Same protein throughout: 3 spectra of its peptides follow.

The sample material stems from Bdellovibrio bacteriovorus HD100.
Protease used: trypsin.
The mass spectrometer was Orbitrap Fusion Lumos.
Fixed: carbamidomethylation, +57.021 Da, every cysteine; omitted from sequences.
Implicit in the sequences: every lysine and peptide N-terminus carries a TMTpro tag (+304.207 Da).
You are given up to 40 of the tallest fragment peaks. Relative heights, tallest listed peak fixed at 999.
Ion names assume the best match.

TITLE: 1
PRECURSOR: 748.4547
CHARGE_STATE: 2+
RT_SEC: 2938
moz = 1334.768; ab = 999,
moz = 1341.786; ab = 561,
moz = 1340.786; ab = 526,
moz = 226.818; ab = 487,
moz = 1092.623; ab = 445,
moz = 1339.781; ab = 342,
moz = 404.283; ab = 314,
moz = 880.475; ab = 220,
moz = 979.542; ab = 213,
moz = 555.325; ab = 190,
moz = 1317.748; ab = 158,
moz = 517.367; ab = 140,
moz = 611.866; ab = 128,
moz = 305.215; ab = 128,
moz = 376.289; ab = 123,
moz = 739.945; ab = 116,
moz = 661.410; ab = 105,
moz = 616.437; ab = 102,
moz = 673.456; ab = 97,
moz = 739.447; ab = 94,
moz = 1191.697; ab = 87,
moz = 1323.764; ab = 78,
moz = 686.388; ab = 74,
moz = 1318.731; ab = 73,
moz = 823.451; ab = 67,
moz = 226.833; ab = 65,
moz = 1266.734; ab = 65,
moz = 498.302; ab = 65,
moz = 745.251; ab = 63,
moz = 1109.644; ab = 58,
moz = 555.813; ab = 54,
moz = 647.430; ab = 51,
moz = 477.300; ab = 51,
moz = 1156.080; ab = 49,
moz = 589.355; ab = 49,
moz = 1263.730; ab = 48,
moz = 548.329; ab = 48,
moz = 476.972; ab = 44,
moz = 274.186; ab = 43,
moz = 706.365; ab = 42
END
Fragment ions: 274.186 = y2 +VR | 686.388 = y6 | 823.451 = y7 +H | 880.475 = y8 +G | 979.542 = y9 +V | 1092.623 = y10 +I | 404.283 = b1 +V | 517.367 = b2 +I | 616.437 = b3 +V | 673.456 = b4 +G | 498.302 = b7(2+) +HGQ | 1109.644 = b8 +N | 555.325 = b8(2+) | 611.866 = b9(2+) +L | 661.410 = b10(2+) +V | 376.289 = a1 | 739.447 = precursor-18(2+) | 739.945 = precursor-17(2+) | 305.215 = whole tag
Interpretation: VIVGHGQNLVR [0.99]

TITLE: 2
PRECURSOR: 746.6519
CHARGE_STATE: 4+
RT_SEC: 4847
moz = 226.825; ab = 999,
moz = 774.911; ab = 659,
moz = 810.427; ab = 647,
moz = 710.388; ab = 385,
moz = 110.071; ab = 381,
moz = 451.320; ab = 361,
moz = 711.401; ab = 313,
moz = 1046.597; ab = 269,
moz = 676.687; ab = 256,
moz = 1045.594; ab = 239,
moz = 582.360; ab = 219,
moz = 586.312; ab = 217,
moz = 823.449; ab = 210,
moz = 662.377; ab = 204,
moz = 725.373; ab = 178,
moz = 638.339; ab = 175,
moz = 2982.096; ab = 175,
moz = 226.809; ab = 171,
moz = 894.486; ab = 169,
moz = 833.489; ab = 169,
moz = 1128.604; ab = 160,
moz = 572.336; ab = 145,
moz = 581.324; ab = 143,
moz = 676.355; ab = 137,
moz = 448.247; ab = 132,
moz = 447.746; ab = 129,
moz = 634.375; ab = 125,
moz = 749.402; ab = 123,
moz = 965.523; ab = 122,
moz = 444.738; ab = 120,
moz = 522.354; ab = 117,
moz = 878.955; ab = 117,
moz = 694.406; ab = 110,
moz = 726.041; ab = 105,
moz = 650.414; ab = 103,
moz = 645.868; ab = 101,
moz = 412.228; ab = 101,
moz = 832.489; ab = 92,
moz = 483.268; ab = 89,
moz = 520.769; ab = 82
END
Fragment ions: 451.320 = y1 +K | 582.360 = y2 +M | 711.401 = y3 +E | 1128.604 = y7 | 572.336 = b7(2+) | 645.868 = b8(2+) +F | 710.388 = b9(2+) +E | 774.911 = b10(2+) +E | 810.427 = b11(2+) +A | 878.955 = b12(2+) +H | 586.312 = b12(3+) | 638.339 = b14(3+) +VG | 676.355 = b15(3+) +N | 725.373 = b16(3+) +F | 110.071 = Imm-H | 676.687 = b15(3+) M+1
Interpretation: LRPETEIFEEAHVGNFVEMK [0.99]
Probable second peptide in the scan: EFIEAAQVGGVSTSGIVIR, 3+, precursor 746.42. Ions: 581.324 = b2 | 694.406 = b3 | 823.449 = b4 | 832.489 = y8 | 894.486 = b5 | 965.523 = b6 | 1045.594 = y11

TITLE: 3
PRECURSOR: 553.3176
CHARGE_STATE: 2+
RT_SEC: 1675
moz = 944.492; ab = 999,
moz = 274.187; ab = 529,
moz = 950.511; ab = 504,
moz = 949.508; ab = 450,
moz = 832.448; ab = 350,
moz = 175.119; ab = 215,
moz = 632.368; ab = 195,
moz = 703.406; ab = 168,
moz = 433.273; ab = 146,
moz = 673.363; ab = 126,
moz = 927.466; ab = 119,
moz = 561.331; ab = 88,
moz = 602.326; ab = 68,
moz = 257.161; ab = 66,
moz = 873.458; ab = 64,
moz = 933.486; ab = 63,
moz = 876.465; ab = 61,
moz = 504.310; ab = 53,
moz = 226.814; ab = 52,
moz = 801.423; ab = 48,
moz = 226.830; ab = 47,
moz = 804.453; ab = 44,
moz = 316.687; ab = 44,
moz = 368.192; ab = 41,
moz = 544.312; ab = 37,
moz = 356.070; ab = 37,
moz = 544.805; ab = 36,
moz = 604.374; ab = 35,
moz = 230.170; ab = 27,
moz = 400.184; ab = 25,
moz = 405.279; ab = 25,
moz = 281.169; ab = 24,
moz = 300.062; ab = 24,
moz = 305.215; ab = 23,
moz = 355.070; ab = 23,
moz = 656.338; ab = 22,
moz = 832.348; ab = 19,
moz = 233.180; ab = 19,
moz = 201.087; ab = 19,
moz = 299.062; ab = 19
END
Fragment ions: 175.119 = y1 +R | 274.187 = y2 +V | 602.326 = y6 | 673.363 = y7 +A | 433.273 = b1 +Q | 504.310 = b2 +A | 561.331 = b3 +G | 632.368 = b4 +A | 703.406 = b5 +A | 832.448 = b6 +E | 257.161 = y2-17 | 656.338 = y7-17 | 405.279 = a1 | 604.374 = a4 | 804.453 = a6 | 544.312 = precursor-18(2+) | 544.805 = precursor-17(2+) | 201.087 = int AE | 305.215 = whole tag
Interpretation: QAGAAEVR [0.99]

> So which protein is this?
Bifunctional protein GlmU (glmU, Q6MHV9).

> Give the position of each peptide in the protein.
QAGAAEVR (40-47), VIVGHGQNLVR (48-58), LRPETEIFEEAHVGNFVEMK (327-346).

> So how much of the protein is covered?
9% of the protein: 39 of 458 residues.